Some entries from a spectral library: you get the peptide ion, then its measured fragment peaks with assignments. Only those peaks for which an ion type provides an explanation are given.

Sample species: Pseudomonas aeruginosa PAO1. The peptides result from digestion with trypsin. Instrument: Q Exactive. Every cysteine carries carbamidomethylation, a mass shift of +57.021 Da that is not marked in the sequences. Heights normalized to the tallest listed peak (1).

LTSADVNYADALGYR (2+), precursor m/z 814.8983
159.076;0.06 [internal-SA]
171.076;0.05 [internal-TS-H2O]
175.119;0.19 [y1]
187.143;0.27 [a2]
189.087;0.07 [internal-TS]
197.128;0.18 [b2-H2O]
215.139;0.24 [b2]
274.102;0.31 [internal-SAD]
278.112;0.04 [internal-NY]
284.160;0.24 [b3-H2O]
355.195;0.07 [b4-H2O]
375.149;0.16 [internal-TSAD]
395.202;0.24 [y3]
488.230;0.06 [b5]
508.285;0.05 [y4]
579.324;0.73 [y5]
694.351;0.25 [y6]
765.387;0.65 [y7]
928.449;0.58 [y8]
1025.462;0.14 [y9-NH3]
1042.493;1.00 [y9]
1141.561;0.42 [y10]
1256.582;0.39 [y11]
1327.616;0.20 [y12]
1414.651;0.48 [y13]
ID confidence: secure, 99%

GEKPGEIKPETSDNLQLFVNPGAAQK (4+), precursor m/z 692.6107
226.119;0.13 [b5-H2O++]
242.149;0.09 [internal-LQ]
258.144;0.07 [y2-NH3]
275.169;0.06 [y2]
284.123;0.15 [internal-PGE]
286.163;0.06 [y6++]
297.154;0.16 [b3-H2O]
346.207;0.14 [y3]
397.210;0.14 [internal-PGEI]
417.245;0.06 [y4]
425.215;0.09 [internal-PGAAQ]
474.260;0.11 [y5]
525.302;0.16 [internal-PGEIK]
571.318;1.00 [y6]
668.334;0.07 [y7-NH3]
684.837;0.21 [b13++]
685.359;0.64 [y7]
711.368;0.16 [b7]
733.345;0.05 [b14-NH3++]
733.842;0.07 [b14-NH3++ M+1]
741.854;0.49 [b14++]
742.357;0.55 [b14++ M+1]
784.427;0.41 [y8]
798.398;0.16 [b15++]
853.914;0.08 [b16-NH3++]
862.424;0.34 [b16++]
918.968;0.17 [b17++]
931.499;0.39 [y9]
1044.582;0.30 [y10]
ID confidence: secure, 99%